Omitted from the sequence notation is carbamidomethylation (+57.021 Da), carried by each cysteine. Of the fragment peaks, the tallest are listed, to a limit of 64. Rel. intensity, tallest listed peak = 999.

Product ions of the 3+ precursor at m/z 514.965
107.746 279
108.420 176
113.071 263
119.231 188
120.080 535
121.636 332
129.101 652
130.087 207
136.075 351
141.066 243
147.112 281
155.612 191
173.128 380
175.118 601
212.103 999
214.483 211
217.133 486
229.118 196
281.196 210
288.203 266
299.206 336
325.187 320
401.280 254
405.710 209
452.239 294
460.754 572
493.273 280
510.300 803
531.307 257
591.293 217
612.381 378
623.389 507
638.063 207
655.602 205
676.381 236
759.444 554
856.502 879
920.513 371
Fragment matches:
856.502: y7-CH4SO+
510.300: b5+
175.118: y1+
460.754: y7++
759.444: y6-CH4SO+
120.080: imm. F
623.389: b6+
612.381: y5-CH4SO+
920.513: y7+
299.206: b3+
325.187: int. PNI
452.239: y7-NH3++
493.273: b5-NH3+
288.203: y2+
401.280: y3+
676.381: y5+
281.196: b3-H2O+
Ranked matches:
1) KAVPNIPFQM[Oxidation]LLR - 0.99
Backbone bonds with an ion: 7 of 12; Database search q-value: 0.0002; Protein match: Pyruvate carboxylase (ASPBRDRAFT_127560, A0A1L9UI34); Residues: 647-659; Taxon: Aspergillus brasiliensis; Order not shown by the fragments: K1-V3, P4-N5, P7-F8, Q9-M10

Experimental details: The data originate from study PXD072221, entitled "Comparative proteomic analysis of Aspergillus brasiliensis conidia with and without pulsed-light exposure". The sample is from Aspergillus brasiliensis CBS 101740. For digestion, trypsin was used. These spectra were measured on Q Exactive HF.